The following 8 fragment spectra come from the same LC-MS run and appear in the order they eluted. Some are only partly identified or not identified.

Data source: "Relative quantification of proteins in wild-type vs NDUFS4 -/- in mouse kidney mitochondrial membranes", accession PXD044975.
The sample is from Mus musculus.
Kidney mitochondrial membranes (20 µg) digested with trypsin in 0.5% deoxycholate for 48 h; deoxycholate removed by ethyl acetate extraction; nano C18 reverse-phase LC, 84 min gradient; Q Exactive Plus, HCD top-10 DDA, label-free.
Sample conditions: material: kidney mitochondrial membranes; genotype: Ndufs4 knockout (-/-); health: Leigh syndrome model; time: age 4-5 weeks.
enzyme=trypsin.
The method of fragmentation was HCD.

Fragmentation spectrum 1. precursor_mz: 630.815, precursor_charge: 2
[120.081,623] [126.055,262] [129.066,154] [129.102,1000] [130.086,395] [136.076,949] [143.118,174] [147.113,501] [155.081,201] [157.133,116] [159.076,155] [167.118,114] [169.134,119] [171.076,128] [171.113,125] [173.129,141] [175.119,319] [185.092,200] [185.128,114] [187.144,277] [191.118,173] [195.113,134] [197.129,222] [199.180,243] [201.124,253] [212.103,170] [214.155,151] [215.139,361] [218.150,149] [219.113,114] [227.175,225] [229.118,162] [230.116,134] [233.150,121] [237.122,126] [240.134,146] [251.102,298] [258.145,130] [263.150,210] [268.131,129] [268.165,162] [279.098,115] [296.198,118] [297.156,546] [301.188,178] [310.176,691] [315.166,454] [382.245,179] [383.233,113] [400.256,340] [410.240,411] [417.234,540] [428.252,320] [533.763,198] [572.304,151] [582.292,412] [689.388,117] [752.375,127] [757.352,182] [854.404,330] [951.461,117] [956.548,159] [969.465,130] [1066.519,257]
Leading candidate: PPPGGYGPIDYK
Reliability: 0.70
Alternatives: none of these (prob. 0.30)
Measured neutral mass: 1259.615 Da
Explained peaks: 147.113 -> y1, 310.176 -> y2, 969.465 -> y9, 1066.519 -> y10, 533.763 -> y10^2, 582.292 -> y11^2, 195.113 -> b2, 951.461 -> b10, 129.102 -> y1-H2O, 130.086 -> y1-NH3, 167.118 -> a2, 212.103 -> int. PGG, 268.165 -> int. GPI, 136.076 -> imm. Y

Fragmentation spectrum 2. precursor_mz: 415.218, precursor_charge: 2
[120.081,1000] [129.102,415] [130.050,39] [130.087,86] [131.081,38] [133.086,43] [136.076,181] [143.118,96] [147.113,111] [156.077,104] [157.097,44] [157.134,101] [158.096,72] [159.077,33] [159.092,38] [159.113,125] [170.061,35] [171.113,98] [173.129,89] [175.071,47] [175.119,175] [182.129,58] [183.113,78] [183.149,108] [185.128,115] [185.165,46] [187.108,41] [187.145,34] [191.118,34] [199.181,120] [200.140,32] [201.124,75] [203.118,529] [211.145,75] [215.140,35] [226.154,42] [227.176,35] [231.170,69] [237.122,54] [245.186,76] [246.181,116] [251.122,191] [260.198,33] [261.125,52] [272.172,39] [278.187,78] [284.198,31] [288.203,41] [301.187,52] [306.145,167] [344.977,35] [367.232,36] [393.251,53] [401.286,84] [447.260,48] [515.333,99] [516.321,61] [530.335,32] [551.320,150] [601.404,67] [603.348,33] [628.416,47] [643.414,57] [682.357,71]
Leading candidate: FMSAFVK
Reliability: 0.80
Alternatives: none of these (prob. 0.20)
Measured neutral mass: 828.421 Da
Explained peaks: 147.113 -> y1, 246.181 -> y2, 393.251 -> y3, 551.320 -> y5, 682.357 -> y6, 129.102 -> y1-H2O, 130.087 -> y1-NH3, 447.260 -> y4-NH3, 251.122 -> a2, 306.145 -> int. SAF, 120.081 -> imm. F

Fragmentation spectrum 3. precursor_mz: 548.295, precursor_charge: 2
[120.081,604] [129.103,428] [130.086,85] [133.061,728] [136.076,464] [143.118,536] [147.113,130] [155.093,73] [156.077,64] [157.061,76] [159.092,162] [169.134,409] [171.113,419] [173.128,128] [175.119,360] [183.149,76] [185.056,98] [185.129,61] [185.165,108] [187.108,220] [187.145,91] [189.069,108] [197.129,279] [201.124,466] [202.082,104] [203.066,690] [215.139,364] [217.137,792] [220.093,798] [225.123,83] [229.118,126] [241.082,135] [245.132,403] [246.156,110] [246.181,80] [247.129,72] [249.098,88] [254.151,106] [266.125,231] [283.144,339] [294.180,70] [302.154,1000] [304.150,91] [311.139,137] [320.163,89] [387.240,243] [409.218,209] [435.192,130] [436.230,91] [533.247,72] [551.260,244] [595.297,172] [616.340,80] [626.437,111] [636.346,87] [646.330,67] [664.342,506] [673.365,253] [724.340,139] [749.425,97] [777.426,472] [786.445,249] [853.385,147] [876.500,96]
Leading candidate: HQGIDILVSN
Reliability: 0.99
Measured neutral mass: 1094.575 Da
Explained peaks: 133.061 -> y1, 220.093 -> y2, 266.125 -> b2, 436.230 -> b4, 551.260 -> b5, 664.342 -> b6, 777.426 -> b7, 876.500 -> b8, 202.082 -> y2-H2O, 203.066 -> y2-NH3, 249.098 -> b2-NH3, 533.247 -> b5-H2O, 646.330 -> b6-H2O, 636.346 -> a6

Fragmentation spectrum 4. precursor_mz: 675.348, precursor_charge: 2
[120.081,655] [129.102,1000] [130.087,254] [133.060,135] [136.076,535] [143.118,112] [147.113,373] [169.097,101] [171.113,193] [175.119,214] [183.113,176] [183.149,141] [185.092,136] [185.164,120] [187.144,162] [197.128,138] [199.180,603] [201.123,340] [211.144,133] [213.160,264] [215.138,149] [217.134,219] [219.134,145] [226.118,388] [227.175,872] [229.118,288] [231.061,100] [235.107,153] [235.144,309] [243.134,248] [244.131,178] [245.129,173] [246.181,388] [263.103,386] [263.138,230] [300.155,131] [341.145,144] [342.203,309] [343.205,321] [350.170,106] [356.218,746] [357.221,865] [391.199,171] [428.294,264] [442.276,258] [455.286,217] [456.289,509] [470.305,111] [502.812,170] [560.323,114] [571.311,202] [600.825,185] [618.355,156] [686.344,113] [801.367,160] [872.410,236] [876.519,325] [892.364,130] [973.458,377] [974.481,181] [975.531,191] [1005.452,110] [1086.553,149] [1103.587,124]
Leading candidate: DDDKGFVDLVVK
Reliability: 0.85
Alternatives: none of these (prob. 0.15)
Measured neutral mass: 1348.681 Da
Explained peaks: 147.113 -> y1, 246.181 -> y2, 876.519 -> y8, 502.812 -> y9^2, 560.323 -> y10^2, 231.061 -> b2, 892.364 -> b8, 1005.452 -> b9, 129.102 -> y1-H2O, 130.087 -> y1-NH3, 120.081 -> imm. F

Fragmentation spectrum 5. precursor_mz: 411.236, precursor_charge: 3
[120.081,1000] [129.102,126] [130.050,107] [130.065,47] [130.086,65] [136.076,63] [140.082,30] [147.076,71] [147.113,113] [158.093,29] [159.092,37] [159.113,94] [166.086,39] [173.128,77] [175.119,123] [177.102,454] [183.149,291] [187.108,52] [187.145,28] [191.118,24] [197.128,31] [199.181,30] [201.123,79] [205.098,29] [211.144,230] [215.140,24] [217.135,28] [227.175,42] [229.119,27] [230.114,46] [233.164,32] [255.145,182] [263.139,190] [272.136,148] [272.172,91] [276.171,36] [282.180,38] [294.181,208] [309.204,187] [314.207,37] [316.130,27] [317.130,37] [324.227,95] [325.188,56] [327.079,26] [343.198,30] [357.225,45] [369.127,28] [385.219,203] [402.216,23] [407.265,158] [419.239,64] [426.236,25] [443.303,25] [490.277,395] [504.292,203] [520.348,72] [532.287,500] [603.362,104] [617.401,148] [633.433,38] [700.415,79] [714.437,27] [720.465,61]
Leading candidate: RDIFPIAFPR
Reliability: 0.99
Measured neutral mass: 1230.686 Da
Explained peaks: 175.119 -> y1, 272.172 -> y2, 419.239 -> y3, 490.277 -> y4, 603.362 -> y5, 700.415 -> y6, 272.136 -> b2, 385.219 -> b3, 532.287 -> b4, 158.093 -> y1-NH3, 255.145 -> y2-NH3, 402.216 -> y3-NH3, 357.225 -> a3, 504.292 -> a4, 183.149 -> int. PI-CO, 201.123 -> int. DI-CO, 211.144 -> int. PI, 229.119 -> int. DI, 282.180 -> int. PIA, 120.081 -> imm. F

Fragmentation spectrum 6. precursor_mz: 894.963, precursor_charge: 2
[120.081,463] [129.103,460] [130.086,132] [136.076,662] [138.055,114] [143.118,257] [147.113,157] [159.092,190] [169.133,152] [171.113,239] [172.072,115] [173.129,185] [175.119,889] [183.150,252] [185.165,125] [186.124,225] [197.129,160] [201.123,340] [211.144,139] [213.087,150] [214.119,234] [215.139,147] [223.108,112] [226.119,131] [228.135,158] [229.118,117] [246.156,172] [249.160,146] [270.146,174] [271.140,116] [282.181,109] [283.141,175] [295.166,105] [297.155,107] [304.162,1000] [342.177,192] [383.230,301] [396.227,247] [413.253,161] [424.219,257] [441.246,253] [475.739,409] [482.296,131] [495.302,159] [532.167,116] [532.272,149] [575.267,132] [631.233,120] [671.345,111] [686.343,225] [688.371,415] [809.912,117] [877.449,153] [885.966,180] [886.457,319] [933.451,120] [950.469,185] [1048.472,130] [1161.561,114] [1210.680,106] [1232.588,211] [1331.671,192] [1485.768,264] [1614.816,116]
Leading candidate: GLGNVVALDFDRVEER
Reliability: 0.99
Measured neutral mass: 1787.911 Da
Explained peaks: 175.119 -> y1, 304.162 -> y2, 532.272 -> y4, 688.371 -> y5, 950.469 -> y7, 809.912 -> y14^2, 171.113 -> b2, 228.135 -> b3, 342.177 -> b4, 441.246 -> b5, 1485.768 -> b14, 1614.816 -> b15, 671.345 -> y5-NH3, 933.451 -> y7-NH3, 1048.472 -> y8-NH3, 1161.561 -> y9-NH3, 1232.588 -> y10-NH3, 1331.671 -> y11-NH3, 424.219 -> b5-NH3, 143.118 -> a2, 413.253 -> a5, 885.966 -> parent-H2O^2, 886.457 -> parent-NH3^2, 172.072 -> int. GN, 186.124 -> int. NV-CO, 201.123 -> int. LD-CO, 214.119 -> int. NV, 229.118 -> int. LD, 271.140 -> int. GNV, 120.081 -> imm. F

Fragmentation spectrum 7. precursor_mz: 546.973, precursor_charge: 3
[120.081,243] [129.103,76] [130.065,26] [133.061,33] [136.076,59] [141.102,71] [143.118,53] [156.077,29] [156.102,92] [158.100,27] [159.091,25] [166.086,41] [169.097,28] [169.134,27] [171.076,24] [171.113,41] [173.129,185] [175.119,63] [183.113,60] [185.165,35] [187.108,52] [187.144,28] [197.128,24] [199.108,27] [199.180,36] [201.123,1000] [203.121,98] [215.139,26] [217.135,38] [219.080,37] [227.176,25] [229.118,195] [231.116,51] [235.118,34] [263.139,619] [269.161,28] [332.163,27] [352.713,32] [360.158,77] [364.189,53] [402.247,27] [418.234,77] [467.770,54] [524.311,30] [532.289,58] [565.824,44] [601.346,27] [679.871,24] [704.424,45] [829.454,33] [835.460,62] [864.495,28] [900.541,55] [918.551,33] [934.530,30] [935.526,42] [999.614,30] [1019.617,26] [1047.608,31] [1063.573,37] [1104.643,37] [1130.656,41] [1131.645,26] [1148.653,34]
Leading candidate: DIMVTIRPHVLTPF
Reliability: 0.99
Measured neutral mass: 1637.897 Da
Explained peaks: 166.086 -> y1, 263.139 -> y2, 364.189 -> y3, 229.118 -> b2, 360.158 -> b3, 829.454 -> b7, 1063.573 -> b9, 532.289 -> b9^2, 201.123 -> a2, 332.163 -> a3, 171.113 -> int. TP-CO, 187.144 -> int. TI-CO, 197.128 -> int. TI-H2O, 199.108 -> int. TP, 203.121 -> int. MV-CO, 215.139 -> int. TI, 231.116 -> int. MV, 235.118 -> int. PH, 120.081 -> imm. F

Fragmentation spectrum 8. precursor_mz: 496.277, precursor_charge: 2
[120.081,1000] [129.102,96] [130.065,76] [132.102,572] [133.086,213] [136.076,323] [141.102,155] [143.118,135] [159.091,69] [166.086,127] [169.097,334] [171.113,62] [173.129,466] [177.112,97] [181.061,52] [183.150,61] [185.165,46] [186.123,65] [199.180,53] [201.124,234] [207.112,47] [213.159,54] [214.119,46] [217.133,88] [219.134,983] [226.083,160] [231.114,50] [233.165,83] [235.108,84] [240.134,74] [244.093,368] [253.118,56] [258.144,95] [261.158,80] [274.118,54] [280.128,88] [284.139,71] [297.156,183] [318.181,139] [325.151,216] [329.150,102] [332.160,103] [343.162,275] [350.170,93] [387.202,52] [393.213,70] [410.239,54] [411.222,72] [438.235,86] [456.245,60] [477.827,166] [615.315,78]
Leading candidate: ENVIFGISL
Reliability: 0.99
Measured neutral mass: 990.539 Da
Explained peaks: 132.102 -> y1, 219.134 -> y2, 244.093 -> b2, 343.162 -> b3, 456.245 -> b4, 201.124 -> y2-H2O, 226.083 -> b2-H2O, 325.151 -> b3-H2O, 438.235 -> b4-H2O, 143.118 -> int. GI-CO, 171.113 -> int. GI, 185.165 -> int. VI-CO, 186.123 -> int. NV-CO, 213.159 -> int. VI, 214.119 -> int. NV, 233.165 -> int. IF-CO, 240.134 -> int. GIS-H2O, 258.144 -> int. GIS, 261.158 -> int. IF, 318.181 -> int. IFG, 120.081 -> imm. F